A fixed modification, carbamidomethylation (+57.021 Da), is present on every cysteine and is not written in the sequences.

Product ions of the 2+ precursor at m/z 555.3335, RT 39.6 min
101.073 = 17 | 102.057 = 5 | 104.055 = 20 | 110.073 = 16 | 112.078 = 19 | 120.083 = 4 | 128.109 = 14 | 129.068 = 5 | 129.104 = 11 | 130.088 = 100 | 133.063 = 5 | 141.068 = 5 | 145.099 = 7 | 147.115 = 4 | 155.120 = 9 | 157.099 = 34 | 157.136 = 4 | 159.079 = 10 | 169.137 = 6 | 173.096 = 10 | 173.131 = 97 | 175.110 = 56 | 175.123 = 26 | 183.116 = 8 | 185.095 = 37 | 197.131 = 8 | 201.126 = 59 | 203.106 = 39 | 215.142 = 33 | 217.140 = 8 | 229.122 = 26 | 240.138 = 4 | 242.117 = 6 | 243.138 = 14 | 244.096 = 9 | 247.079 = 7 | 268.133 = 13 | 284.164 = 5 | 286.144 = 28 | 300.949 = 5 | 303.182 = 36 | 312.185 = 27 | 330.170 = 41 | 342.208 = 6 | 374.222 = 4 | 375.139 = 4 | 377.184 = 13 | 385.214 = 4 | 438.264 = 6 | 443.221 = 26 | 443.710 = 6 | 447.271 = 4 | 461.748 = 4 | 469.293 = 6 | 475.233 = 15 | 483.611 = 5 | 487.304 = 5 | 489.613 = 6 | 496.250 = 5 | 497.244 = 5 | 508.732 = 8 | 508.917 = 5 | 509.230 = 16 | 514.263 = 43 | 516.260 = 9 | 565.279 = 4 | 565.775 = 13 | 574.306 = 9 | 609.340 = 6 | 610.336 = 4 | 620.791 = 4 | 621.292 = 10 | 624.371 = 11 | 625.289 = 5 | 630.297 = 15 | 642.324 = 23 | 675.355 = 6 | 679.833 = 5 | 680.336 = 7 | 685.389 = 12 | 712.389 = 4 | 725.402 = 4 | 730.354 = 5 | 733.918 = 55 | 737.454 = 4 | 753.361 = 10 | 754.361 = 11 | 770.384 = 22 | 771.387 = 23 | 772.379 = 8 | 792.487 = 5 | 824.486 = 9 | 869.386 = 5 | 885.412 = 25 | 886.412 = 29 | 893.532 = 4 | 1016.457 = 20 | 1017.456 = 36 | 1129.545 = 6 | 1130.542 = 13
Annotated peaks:
- 303.182: y2
- 312.185: b6++
- 175.123: y1
- 101.073: Q immonium
- 110.073: H immonium
- 624.371: y5
- 173.096: b2
- 824.486: y7
- 145.099: a2
- 469.293: y8++
- 487.304: y4
- 737.454: y6
- 374.222: y3
Leading candidate: TALSLHLAQR (confidence 0.90)
Mods: none | Chemical formula: C48H84N16O14 | Calculated mass: 1108.6353 Da | Precursor mass error: +15.4 ppm | Matched intensity: 12% | Bond coverage: 8 of 9 | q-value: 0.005 | From protein: tRNA dimethylallyltransferase (miaA, A0A2X0QGZ7) | Position in protein: 18-27

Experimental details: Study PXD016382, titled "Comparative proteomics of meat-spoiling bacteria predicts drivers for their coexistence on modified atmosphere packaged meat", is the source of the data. Peptides were produced with trypsin as the protease. Run on Q Exactive HF-X, fragmented with HCD.